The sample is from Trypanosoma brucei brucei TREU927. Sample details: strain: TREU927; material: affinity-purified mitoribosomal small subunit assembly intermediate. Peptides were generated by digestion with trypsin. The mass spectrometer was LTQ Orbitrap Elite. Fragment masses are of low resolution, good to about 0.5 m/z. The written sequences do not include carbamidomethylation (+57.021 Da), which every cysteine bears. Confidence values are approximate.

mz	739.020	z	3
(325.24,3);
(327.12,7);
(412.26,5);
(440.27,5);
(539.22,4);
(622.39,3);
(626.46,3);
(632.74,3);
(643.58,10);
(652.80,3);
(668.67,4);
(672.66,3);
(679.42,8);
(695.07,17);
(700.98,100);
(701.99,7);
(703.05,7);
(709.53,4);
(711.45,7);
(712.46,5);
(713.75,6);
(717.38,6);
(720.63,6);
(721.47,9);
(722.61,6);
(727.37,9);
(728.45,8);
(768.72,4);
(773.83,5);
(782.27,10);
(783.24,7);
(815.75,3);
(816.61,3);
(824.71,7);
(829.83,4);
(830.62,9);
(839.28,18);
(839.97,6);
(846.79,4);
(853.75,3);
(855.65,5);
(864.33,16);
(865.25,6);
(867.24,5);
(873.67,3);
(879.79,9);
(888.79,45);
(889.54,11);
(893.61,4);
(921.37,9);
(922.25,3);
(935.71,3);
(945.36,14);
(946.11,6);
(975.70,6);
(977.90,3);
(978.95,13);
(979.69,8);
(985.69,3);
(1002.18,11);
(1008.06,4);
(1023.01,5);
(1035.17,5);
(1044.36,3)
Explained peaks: none
Match: no confident match